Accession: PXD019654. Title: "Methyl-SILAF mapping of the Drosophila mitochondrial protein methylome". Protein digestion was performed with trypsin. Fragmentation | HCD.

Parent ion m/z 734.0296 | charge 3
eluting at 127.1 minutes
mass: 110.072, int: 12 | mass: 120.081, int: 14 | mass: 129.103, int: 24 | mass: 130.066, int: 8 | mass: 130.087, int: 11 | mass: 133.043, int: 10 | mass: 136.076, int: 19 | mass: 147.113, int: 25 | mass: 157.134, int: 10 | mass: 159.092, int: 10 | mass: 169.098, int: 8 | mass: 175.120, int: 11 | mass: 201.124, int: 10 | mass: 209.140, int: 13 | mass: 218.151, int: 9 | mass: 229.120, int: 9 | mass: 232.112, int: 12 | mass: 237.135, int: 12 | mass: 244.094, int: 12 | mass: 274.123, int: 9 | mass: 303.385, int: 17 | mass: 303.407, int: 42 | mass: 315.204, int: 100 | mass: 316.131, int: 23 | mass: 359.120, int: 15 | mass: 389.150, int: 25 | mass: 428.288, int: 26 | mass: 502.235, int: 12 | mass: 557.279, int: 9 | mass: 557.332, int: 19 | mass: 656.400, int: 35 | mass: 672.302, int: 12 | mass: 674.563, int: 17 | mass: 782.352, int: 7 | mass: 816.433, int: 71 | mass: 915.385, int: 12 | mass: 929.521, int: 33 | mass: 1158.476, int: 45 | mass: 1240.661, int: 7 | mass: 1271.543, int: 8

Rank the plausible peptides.
  WELQDQDGADIIC(+57.02)VEIPAK, confident

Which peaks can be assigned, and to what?
- y1-H2O, 129.103
- y1-NH3, 130.087
- imm C(cam), 133.043
- y1, 147.113
- imm W, 159.092
- int. PA, 169.098
- y2-NH3, 201.124
- y2, 218.151
- int. DI, 229.120
- int. QD, 244.094
- int. IC(+57.02), 274.123
- y3, 315.204
- b2, 316.131
- int. DQD, 359.120
- int. C(+57.02)VE, 389.150
- y4, 428.288
- int. DIIC(+57.02), 502.235
- b4, 557.279
- y5, 557.332
- y6, 656.400
- b5, 672.302
- b6-H2O, 782.352
- y7, 816.433
- b7, 915.385
- y8, 929.521
- b10, 1158.476

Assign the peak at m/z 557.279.
m/z 557.279: b4, the first 4 residues (WELQ), charge 1+.

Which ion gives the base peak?
Ion y3 is the peak at m/z 315.204: the last 3 residues (PAK), charge 1+.

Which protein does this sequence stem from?
NPC intracellular cholesterol transporter 2 homolog a (Npc2a, Q9VQ62), residues 128 to 146.

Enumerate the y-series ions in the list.
y1, y2, y3, y4, y5, y6, y7 and y8.